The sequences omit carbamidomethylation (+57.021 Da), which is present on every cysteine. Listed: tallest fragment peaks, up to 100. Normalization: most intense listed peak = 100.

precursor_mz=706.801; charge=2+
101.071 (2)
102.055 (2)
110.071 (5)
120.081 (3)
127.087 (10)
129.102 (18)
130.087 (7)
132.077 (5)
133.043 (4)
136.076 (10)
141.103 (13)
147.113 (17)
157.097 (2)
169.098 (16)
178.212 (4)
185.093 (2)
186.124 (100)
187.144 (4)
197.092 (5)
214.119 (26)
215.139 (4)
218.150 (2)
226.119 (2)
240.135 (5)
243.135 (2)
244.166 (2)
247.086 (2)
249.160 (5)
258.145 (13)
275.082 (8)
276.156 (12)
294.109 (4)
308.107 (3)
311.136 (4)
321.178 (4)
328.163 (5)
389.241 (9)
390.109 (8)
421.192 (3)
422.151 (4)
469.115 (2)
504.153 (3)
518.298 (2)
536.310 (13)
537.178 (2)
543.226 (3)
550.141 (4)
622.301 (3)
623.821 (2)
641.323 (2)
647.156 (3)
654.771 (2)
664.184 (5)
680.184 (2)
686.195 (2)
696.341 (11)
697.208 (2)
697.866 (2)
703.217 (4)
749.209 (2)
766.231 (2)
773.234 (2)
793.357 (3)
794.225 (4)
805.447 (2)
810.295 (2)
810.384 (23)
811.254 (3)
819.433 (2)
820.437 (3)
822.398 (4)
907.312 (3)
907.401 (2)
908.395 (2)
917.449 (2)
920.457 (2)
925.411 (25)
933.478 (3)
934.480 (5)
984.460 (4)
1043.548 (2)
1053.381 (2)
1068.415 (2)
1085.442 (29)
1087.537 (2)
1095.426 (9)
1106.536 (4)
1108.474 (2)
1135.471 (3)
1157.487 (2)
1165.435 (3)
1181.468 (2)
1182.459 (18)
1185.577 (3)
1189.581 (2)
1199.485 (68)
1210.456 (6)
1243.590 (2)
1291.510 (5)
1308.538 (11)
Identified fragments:
mz,ion
147.113,y1
276.156,y2
389.241,y3
536.310,y4
696.341,y5
810.384,y6
925.411,y7
1085.442,y8
543.226,y8^2+
1199.485,y9
214.119,b2
328.163,b3
129.102,y1-18
130.087,y1-17
258.145,y2-18
518.298,y4-18
793.357,y6-17
907.401,y7-18
1068.415,y8-17
1181.468,y9-18
1182.459,y9-17
197.092,b2-17
311.136,b3-17
186.124,a2
215.139,internal-LE-28
243.135,internal-LE
247.086,internal-NC-28
275.082,internal-NC
308.107,internal-CF
390.109,internal-NCD
421.192,internal-CFL
422.151,internal-NCF
504.153,internal-NCDN
537.178,internal-DNCF
550.141,internal-CDNC
102.055,imm. E
120.081,imm. F
133.043,imm. C(cam)
908.395,y7-18 M+1
Interpretation: NVNCDNCFLEK
Reliability: 0.99
Calculated mass: 1411.5860 Da
Bond coverage: 9 of 10
Residues whose order the peaks leave open: N1-V2

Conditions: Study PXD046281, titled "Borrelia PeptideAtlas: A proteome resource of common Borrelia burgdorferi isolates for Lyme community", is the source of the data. Organism: Borreliella burgdorferi. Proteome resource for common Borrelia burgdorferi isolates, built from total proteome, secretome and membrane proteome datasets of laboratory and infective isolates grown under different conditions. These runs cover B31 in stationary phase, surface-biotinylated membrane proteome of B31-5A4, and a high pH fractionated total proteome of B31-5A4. Recorded for this sample: run type: fraction series; strain: B31-5A4; extract: total proteome, high pH reversed-phase fractionation; fraction: fraction 7.